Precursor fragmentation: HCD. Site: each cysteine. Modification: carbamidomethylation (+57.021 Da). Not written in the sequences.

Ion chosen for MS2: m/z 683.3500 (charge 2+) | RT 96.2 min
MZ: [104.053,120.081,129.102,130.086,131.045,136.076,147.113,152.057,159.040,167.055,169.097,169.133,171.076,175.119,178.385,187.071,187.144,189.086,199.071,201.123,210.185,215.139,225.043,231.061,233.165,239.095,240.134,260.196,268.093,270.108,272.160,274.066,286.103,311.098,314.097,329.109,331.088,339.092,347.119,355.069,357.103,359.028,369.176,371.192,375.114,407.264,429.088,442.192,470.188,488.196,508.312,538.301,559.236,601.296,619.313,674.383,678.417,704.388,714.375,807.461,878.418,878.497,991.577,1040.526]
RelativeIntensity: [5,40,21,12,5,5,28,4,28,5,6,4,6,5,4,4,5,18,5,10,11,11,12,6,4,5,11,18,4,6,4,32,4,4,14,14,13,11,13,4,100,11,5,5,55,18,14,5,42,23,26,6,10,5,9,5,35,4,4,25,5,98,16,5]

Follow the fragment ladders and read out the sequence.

A neutral mass of 1364.685 Da follows from the precursor at m/z 683.3500 with charge 2+.

Here is the y series, read from the C-terminus and starting from water plus a proton (19.018):
y1 147.113: +128.095 = K
y2 260.196: +113.083 = L/I
y3 407.264: +147.068 = F
y4 508.312: +101.048 = T
y6 678.417: +170.105 = a gap consistent with A + V, or G + L/I
y7 807.461: +129.044 = E
y8 878.497: +71.036 = A
y9 991.577: +113.080 = L/I
What remains between the final y ion and the whole peptide (MH+)? 374.12 = an unread stretch

We read the b series from the N-terminus, starting from a proton (1.007):
b1 159.040: +158.033 = D with the terminal +43.01
b2 274.066: +115.026 = D
b3 375.114: +101.048 = T
b4 488.196: +113.082 = L/I
b5 559.236: +71.040 = A

The steps fix (carb)-DDTLAE[170.105 Da]TFLK, where a mass stands for residues that they leave open. Leu and Ile weigh the same, so both are written L.

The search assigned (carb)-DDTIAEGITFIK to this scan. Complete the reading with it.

170.105 Da is GI, whose residues add up to 170.106.
The whole peptide comes to 1364.682 Da, against 1364.685 measured.

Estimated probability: 0.99
Assigned peaks:
- y1, 147.11
- y2, 260.20
- y3, 407.26
- y4, 508.31
- y6, 678.42
- y7, 807.46
- y8, 878.50
- y9, 991.58
- b1, 159.04
- b2, 274.07
- b3, 375.11
- b4, 488.20
- b5, 559.24
- y1-H2O, 129.10
- y1-NH3, 130.09
- y10-NH3++, 538.30
- b3-H2O, 357.10
- b4-H2O, 470.19
- a1, 131.05
- a3, 347.12
- int. EG, 187.07
- int. TI-CO, 187.14
- int. TI, 215.14
- int. GIT, 272.16
- int. IAEG, 371.19
- imm(F), 120.08